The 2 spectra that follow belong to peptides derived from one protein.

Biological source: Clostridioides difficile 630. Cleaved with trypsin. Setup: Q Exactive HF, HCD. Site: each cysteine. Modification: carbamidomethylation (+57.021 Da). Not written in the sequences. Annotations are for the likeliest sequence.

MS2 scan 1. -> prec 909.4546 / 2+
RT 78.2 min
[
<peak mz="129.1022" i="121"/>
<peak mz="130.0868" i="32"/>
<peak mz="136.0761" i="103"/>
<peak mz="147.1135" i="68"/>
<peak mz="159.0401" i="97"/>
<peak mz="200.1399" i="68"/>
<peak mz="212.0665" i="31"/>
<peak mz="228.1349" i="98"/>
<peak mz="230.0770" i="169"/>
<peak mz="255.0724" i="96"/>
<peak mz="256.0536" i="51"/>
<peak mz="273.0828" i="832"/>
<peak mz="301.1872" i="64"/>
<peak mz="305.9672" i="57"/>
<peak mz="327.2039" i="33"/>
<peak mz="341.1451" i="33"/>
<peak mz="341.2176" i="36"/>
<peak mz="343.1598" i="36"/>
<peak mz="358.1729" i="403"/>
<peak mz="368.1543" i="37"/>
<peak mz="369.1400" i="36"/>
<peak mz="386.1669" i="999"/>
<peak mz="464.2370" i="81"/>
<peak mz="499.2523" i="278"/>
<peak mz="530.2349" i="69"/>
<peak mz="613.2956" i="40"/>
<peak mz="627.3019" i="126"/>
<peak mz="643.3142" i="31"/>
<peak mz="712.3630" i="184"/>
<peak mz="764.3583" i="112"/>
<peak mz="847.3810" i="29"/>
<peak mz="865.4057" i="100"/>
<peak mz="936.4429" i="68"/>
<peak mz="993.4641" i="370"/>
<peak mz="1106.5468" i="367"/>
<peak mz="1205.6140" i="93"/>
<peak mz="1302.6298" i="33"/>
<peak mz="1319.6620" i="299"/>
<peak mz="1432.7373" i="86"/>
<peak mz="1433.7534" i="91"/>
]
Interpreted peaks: 147.1135 [y1 +K], 464.2370 [y4 +STE], 627.3019 [y5 +Y], 764.3583 [y6 +H], 865.4057 [y7 +T], 936.4429 [y8 +A], 993.4641 [y9 +G], 1106.5468 [y10 +I], 1205.6140 [y11 +V], 1319.6620 [y12 +N], 1432.7373 [y13 +I], 159.0401 [b1 +[+43.0058]-D], 273.0828 [b2 +N], 386.1669 [b3 +L], 499.2523 [b4 +I], 613.2956 [b5 +N], 712.3630 [b6 +V], 129.1022 [y1-H2O], 130.0868 [y1-NH3], 1302.6298 [y12-NH3], 255.0724 [b2-H2O], 256.0536 [b2-NH3], 368.1543 [b3-H2O], 369.1400 [b3-NH3], 358.1729 [a3], 200.1399 [int. NL-CO], 228.1349 [int. NL], 327.2039 [int. INV], 341.2176 [int. NLI], 136.0761 [imm. Y]
Peptide call: [+43.0058]-DNLINVIGATHYSTEK (prob. 85%)

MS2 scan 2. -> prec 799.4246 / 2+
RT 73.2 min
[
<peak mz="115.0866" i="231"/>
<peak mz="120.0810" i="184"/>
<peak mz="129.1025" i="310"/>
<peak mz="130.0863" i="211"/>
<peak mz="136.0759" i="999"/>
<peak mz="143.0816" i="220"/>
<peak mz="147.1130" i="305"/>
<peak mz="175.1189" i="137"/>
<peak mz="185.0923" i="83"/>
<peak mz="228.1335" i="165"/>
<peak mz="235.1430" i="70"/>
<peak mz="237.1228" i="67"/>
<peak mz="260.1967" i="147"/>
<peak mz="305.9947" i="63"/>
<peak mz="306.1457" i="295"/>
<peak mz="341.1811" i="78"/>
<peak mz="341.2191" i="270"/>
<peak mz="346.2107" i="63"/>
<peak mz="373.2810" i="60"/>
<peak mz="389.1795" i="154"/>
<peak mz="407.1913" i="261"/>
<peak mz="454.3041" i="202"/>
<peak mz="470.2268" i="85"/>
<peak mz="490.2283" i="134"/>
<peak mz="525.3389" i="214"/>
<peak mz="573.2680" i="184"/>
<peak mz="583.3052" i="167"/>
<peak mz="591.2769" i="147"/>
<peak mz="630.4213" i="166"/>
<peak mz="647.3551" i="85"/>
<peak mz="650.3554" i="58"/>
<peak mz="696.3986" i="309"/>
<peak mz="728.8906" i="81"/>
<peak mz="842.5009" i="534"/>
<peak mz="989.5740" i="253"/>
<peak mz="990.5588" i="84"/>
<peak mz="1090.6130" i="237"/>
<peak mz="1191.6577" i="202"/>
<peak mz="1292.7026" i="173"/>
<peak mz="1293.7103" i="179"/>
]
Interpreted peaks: 147.1130 [y1 +K], 260.1967 [y2 +I], 373.2810 [y3 +I], 630.4213 [y5 +KE], 842.5009 [y7 +PD], 989.5740 [y8 +F], 1090.6130 [y9 +T], 1191.6577 [y10 +T], 1292.7026 [y11 +T], 143.0816 [b1 +[+43.0058]-V], 306.1457 [b2 +Y], 407.1913 [b3 +T], 129.1025 [y1-H2O], 130.0863 [y1-NH3], 389.1795 [b3-H2O], 490.2283 [b4-H2O], 591.2769 [b5-H2O], 115.0866 [a1], 341.1811 [int. PDK], 470.2268 [int. PDKE], 583.3052 [int. PDKEI], 120.0810 [imm. F], 136.0759 [imm. Y], 1293.7103 [y11 isotope]
Peptide call: [+43.0058]-VYTTTFPDKEIIK (prob. 85%)

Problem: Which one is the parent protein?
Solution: GTP cyclohydrolase 1 type 2 homolog (CD630_06720, Q189L6).

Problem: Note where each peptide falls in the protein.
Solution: VYTTTFPDKEIIK (30-42), DNLINVIGATHYSTEK (217-232).

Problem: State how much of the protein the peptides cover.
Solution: Coverage by residue: 29 of 261 (11%).